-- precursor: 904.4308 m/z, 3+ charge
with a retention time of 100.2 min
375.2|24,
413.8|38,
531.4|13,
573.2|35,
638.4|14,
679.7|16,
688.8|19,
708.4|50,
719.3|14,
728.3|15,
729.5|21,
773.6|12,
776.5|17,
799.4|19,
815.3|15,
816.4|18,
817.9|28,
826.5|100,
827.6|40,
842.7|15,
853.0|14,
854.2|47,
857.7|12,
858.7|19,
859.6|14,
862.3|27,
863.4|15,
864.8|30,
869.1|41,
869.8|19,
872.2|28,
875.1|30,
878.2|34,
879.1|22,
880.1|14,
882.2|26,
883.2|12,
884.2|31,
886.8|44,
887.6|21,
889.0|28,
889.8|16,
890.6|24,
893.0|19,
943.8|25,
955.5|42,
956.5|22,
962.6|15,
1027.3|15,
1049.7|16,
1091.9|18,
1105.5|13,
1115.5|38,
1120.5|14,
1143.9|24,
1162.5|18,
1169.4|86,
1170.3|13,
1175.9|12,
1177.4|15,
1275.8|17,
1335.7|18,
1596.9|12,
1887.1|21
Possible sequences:
- H(cam)GGEDYVFSLLTGYC(cam)EPPTGVSLR | unlikely
- HGGED(cam)YVFSLLTGYC(cam)EPPTGVSLR | unlikely
- HGGE(cam)DYVFSLLTGYC(cam)EPPTGVSLR | unlikely
- (cam)-HGGEDYVFSLLTGYC(cam)EPPTGVSLR | unlikely
The fragments leave the site open.
Neutral mass: 2710.271 Da
Peak assignments for the leading candidate:
y3	375.2
y5	531.4
y7	729.5
y8	826.5
y8++	413.8
y9	955.5
y10	1115.5
y12	1335.7
y13++	719.3
b7	815.3
b8	962.6
b10	1162.5
b11++	638.4
b12++	688.8
b16++	943.8
b21++	1169.4
b13-H2O++	708.4
b15-H2O++	869.8
y8 isotope	827.6
y9 isotope	956.5

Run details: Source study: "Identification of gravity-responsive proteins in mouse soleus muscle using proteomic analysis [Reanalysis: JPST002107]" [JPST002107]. Taxonomy: Mus musculus. Sample details: strain: C57BL/6J; material: soleus muscle; treatment: hypergravity. Proteolysis: trypsin. What were the spectra measured on? LTQ Orbitrap Elite. Fragment tolerance: 0.5 m/z.